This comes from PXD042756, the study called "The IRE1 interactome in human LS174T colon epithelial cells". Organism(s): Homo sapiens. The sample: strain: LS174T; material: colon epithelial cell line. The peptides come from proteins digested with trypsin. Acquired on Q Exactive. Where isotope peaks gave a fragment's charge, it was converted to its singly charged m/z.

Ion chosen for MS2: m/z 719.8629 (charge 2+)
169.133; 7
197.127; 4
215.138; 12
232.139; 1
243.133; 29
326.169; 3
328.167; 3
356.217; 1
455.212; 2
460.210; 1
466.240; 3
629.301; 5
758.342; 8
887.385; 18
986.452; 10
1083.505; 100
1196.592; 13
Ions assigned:
* 232.139 = y2 +GR
* 466.240 = y4 +SF
* 629.301 = y5 +Y
* 758.342 = y6 +E
* 887.385 = y7 +E
* 986.452 = y8 +V
* 1083.505 = y9 +P
* 1196.592 = y10 +I
* 243.133 = b2 +LE
* 356.217 = b3 +I
* 215.138 = a2
* 169.133 = int. PV-CO
* 197.127 = int. PV
* 326.169 = int. PVE
* 455.212 = int. PVEE
Best candidate: LEIPVEEYSFGR, 99%
Mods: none; Formula: C66H99N15O21; Mass error: -1.9 ppm; Intensity explained: 98%; Protein: Unconventional myosin-Ib (MYO1B, O43795); Protein positions: 671-682; Residues the ladder does not order: L1-E2, S9-F10, G11-R12